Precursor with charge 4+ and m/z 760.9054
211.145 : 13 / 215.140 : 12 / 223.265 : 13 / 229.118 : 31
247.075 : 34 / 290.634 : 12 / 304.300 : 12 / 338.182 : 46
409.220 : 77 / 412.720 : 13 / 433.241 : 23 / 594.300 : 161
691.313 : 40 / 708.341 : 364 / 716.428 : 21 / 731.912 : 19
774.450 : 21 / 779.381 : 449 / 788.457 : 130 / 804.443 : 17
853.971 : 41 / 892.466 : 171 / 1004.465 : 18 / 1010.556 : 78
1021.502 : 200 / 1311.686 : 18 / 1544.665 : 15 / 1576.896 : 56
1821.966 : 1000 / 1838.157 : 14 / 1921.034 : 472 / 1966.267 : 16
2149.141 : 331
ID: VDGIVRRDPNLAVGLMDVVELANGQAYR [0.90]
Molecular formula: C131H218N40O41S
Precursor mass error: +0.0 ppm
Share of listed intensity explained: 93%
Backbone bonds with an ion: 12 of 27
Taxon: Nitrososphaera viennensis
Neutral mass: 3039.592 Da
Residues the ladder does not order: V1-G14, G24-Q25, Y27-R28
Ion assignments: 1821.966 [b17], 1921.034 [b18], 779.381 [y7], 708.341 [y6], 2149.141 [b20], 1021.502 [y9], 892.466 [y8], 594.300 [y5], 788.457 [b15++], 1010.556 [b19++], 409.220 [y3], 338.182 [y2], 853.971 [b16++], 691.313 [y6-NH3], 247.075 [internal-MD], 229.118 [internal-VE], 731.912 [b14++]

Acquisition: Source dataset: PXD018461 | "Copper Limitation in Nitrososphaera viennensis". The biological source of the sample is Nitrososphaera viennensis EN76. Sample conditions: strain: EN76; material: cells; treatment: copper limitation (TETA chelator); time: 13 days; extract: TRIzol protein extract. Digestion of the proteins employed trypsin. The instrument in this experiment was Q Exactive Plus. Peaks come from MaxQuant's processed lists, in which most multiply charged fragments are given as 1+.